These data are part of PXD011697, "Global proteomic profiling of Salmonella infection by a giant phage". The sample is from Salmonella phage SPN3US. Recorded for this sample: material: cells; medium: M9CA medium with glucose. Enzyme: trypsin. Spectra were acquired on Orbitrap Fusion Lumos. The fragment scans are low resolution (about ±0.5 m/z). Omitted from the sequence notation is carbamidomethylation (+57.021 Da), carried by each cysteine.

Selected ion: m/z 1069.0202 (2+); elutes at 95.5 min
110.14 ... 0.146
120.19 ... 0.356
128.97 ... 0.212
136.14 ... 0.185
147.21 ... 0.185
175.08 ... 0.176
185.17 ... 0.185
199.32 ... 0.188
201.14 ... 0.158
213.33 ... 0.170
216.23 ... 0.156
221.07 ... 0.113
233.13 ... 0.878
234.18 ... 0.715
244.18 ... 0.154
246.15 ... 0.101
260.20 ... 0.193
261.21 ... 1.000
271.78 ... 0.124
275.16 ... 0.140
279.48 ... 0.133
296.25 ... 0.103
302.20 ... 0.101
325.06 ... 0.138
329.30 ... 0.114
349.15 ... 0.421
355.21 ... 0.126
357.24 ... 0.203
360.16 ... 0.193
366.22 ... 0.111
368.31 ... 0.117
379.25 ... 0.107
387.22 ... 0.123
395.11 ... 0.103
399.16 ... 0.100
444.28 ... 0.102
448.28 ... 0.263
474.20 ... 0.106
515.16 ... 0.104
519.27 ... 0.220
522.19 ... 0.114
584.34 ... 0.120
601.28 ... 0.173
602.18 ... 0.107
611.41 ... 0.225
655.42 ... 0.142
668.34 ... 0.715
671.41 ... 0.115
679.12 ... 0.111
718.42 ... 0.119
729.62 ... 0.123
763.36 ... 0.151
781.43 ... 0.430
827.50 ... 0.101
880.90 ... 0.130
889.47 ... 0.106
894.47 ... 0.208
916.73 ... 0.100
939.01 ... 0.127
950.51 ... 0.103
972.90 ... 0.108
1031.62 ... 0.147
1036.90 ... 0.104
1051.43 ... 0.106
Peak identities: 147.21 -> y1 +K, 234.18 -> y2 +S, 349.15 -> y3 +D, 448.28 -> y4 +V, 611.41 -> y5 +Y, 668.34 -> y6 +G, 781.43 -> y7 +I, 894.47 -> y8 +I, 1031.62 -> y9 +H, 889.47 -> y15++, 939.01 -> y16++ +V, 261.21 -> b2 +FL, 360.16 -> b3 +V, 763.36 -> b6 +CNE, 233.13 -> a2, 110.14 -> imm H, 136.14 -> imm Y
Peptide call: FLVCNEDIDHIIGYVDSK [secure]
Modifications: only the fixed ones; Calculated mass: 2136.0198 Da; Precursor mass error: +2.8 ppm; Cleavages seen: 12 of 17; Precursor neutral mass: 2136.026 Da; Order taken from the database: F1-L2, C4-E6, D7-D9